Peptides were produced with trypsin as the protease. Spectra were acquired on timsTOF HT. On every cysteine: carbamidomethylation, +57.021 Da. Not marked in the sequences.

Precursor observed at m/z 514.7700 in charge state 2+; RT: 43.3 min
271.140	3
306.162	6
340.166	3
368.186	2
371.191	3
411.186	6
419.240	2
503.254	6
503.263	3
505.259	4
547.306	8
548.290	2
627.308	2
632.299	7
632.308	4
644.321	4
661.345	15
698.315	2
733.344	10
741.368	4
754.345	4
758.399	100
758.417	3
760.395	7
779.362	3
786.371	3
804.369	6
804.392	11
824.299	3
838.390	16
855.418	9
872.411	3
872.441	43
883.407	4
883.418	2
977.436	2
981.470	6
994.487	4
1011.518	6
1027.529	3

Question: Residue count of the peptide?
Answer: 9 residues in total.

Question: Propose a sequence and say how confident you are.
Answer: GVNPNQIMR
Assignment confidence: almost certain
Other candidates: nothing close

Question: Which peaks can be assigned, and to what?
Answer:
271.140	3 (b3)
306.162	6 (y2)
340.166	3 (n/a)
368.186	2 (b4)
371.191	3 (y6-NH3++)
411.186	6 (n/a)
419.240	2 (y3)
503.254	6 (n/a)
503.263	3 (n/a)
505.259	4 (n/a)
547.306	8 (y4)
548.290	2 (n/a)
627.308	2 (n/a)
632.299	7 (n/a)
632.308	4 (n/a)
644.321	4 (y5-NH3)
661.345	15 (y5)
698.315	2 (n/a)
733.344	10 (n/a)
741.368	4 (y6-NH3)
754.345	4 (n/a)
758.399	100 (y6)
758.417	3 (n/a)
760.395	7 (n/a)
779.362	3 (n/a)
786.371	3 (n/a)
804.369	6 (n/a)
804.392	11 (n/a)
824.299	3 (n/a)
838.390	16 (n/a)
855.418	9 (y7-NH3)
872.411	3 (n/a)
872.441	43 (y7)
883.407	4 (n/a)
883.418	2 (n/a)
977.436	2 (n/a)
981.470	6 (n/a)
994.487	4 (n/a)
1011.518	6 (n/a)
1027.529	3 (n/a)